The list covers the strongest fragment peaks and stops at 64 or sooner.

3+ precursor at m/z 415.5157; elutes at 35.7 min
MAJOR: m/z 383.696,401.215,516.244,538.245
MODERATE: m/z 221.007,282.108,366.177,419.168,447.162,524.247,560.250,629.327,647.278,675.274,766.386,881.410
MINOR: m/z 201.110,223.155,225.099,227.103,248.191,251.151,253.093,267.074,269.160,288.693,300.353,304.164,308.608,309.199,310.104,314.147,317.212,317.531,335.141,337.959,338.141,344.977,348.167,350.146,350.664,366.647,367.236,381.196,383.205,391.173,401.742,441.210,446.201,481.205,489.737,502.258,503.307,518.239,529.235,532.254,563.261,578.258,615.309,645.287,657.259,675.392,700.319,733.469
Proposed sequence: VS[Phospho]PDHLDPER (99%)
Precursor mass error: +1.5 ppm
Matched intensity: 62%
Backbone bonds with an ion: 7 of 9
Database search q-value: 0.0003
Protein: Zinc finger FYVE domain-containing protein 26 (ZFYVE26, Q68DK2)
Precursor neutral mass: 1243.525 Da
Peak assignments:
y2 304.164
y3 401.215
y3(2+) 201.110
y4 516.244
y5 629.327
y6 766.386
y6(2+) 383.696
y7 881.410
y7(2+) 441.210
y8(2+) 489.737
b2 267.074
b5(2+) 308.608
y3-H2O 383.205
y9-H3PO4(2+) 524.247
b5-H3PO4 518.239
HL-CO internal 223.155
DH-CO internal 225.099
PE internal 227.103
HL internal 251.151
DH internal 253.093
PDH internal 350.146
DHL internal 366.177
DHLD internal 481.205
PDHLD internal 578.258

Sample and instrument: This one is from Homo sapiens. The sample: strain: Jurkat (CD22BBz CAR clone) co-incubated with NALM6; material: cells; time: 15 min co-incubation; extract: phosphopeptides (TiO2 and Fe-NTA enrichment); fraction: high pH fraction 6. The protein sample was treated with trypsin for digestion. Fragment spectra were generated by HCD and measured on Q Exactive HF-X.